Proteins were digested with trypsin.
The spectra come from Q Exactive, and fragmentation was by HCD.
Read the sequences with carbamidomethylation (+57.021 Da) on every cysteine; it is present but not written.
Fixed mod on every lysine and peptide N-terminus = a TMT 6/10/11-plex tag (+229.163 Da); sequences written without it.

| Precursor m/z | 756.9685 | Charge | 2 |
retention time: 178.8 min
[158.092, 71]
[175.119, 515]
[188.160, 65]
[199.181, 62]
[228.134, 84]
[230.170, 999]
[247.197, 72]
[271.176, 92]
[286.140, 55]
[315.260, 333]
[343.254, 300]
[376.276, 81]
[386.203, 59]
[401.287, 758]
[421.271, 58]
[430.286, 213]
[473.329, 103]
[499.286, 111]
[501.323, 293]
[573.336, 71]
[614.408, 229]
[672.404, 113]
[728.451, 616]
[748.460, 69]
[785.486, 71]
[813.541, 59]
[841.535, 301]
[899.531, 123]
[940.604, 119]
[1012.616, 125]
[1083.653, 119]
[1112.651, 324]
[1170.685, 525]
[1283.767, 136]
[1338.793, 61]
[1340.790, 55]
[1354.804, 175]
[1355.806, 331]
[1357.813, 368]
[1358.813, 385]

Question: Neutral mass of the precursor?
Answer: 1511.922 Da; that is (m/z − 1.00728) times 2.

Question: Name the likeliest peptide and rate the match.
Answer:
#1 ISALNIVGDLLR [99%]

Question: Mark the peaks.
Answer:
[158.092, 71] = y1-NH3
[175.119, 515] = y1
[188.160, 65] = unassigned
[199.181, 62] = unassigned
[228.134, 84] = LN internal
[230.170, 999] = whole tag
[247.197, 72] = unassigned
[271.176, 92] = y2-NH3
[286.140, 55] = GDL internal
[315.260, 333] = a1
[343.254, 300] = b1
[376.276, 81] = unassigned
[386.203, 59] = SALN internal
[401.287, 758] = y3
[421.271, 58] = unassigned
[430.286, 213] = b2
[473.329, 103] = a3
[499.286, 111] = y4-NH3
[501.323, 293] = b3
[573.336, 71] = y5
[614.408, 229] = b4
[672.404, 113] = y6
[728.451, 616] = b5
[748.460, 69] = p-NH3++
[785.486, 71] = y7
[813.541, 59] = a6
[841.535, 301] = b6
[899.531, 123] = y8
[940.604, 119] = b7
[1012.616, 125] = y9
[1083.653, 119] = y10
[1112.651, 324] = b9
[1170.685, 525] = y11
[1283.767, 136] = unassigned
[1338.793, 61] = unassigned
[1340.790, 55] = unassigned
[1354.804, 175] = unassigned
[1355.806, 331] = unassigned
[1357.813, 368] = unassigned
[1358.813, 385] = unassigned

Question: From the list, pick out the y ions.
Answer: y1, y3, y5, y6, y7, y8, y9, y10 and y11.